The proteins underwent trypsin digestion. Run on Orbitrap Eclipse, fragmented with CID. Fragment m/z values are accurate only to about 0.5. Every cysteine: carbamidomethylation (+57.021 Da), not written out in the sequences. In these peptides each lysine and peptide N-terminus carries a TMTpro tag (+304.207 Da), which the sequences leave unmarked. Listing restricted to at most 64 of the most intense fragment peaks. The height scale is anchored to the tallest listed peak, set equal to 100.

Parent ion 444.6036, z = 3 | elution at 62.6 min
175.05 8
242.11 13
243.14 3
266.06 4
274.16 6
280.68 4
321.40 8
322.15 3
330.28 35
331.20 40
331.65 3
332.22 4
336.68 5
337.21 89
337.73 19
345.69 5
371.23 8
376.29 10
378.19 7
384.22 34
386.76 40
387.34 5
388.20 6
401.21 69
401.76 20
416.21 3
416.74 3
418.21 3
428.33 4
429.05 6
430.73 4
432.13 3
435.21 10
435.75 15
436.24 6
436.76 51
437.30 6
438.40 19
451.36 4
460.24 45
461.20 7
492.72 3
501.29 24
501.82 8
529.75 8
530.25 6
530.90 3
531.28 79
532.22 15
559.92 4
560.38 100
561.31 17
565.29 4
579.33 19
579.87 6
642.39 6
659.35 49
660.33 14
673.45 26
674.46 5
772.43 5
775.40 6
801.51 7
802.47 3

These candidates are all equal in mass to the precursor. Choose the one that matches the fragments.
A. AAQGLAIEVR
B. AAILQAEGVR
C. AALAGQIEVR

Selected: B, AAILQAEGVR. Matched b and y ions stand at 3 for A, 14 for B and 6 for C.

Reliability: 99%
Peak assignments: y1 175.05 | y2 274.16 | y6-H2O++ 321.40 | y6++ 330.28 | y3 331.20 | b1 376.29 | y7++ 386.76 | b5++ 401.21 | b6++ 436.76 | y4 460.24 | y4 13C 461.20 | b7++ 501.29 | b8++ 529.75 | y5 531.28 | y5 13C 532.22 | b3 560.38 | b3 13C 561.31 | b9++ 579.33 | y6 659.35 | y6 13C 660.33 | b4 673.45 | b4 13C 674.46 | y7 772.43 | b5 801.51 | b5 13C 802.47